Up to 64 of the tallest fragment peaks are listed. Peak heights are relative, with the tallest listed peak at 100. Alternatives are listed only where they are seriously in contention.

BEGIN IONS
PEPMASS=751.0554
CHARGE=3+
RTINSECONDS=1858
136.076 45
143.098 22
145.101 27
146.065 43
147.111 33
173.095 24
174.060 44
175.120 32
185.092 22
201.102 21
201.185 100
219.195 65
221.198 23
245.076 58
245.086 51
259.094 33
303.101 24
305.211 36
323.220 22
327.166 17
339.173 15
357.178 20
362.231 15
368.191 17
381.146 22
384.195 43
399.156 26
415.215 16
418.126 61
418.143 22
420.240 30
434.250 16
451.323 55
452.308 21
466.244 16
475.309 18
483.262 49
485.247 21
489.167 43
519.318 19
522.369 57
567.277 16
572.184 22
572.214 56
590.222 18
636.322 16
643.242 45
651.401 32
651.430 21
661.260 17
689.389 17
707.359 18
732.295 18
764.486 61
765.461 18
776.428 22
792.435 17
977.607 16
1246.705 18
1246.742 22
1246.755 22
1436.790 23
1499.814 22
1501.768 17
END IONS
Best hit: (+42.01)-MEDATAAATTPTANVLEAK(+304.21), 99%
Elemental formula: C88[13C]7H159N24[15N]O35S | Calculated mass: 2250.1356 Da | Precursor mass error: +3.9 ppm | Matched intensity: 37% | Bonds covered: 13 of 18 | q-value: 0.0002 | Precursor neutral mass: 2250.144 Da | Residues whose order the peaks leave open: A8-T10, P11-A13, N14-V15
Fragment ions:
451.32 y1
522.37 y2
651.40 y3
764.49 y4
977.61 y6
1246.74 y9
174.06 b1
303.10 b2
418.13 b3
489.17 b4
590.22 b5
661.26 b6
732.30 b7
572.21 b5-H2O
643.24 b6-H2O
146.07 a1
384.20 int(PTAN)
483.26 int(PTANV)

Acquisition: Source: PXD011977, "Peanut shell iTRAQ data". The biological material was derived from Arachis hypogaea. Experimental condition: run type: fraction series; material: shell; extract: high-pH reversed-phase peptide fraction; itraq channels: mixed treatment conditions. The digestion used trypsin. For these measurements the instrument was TripleTOF 5600.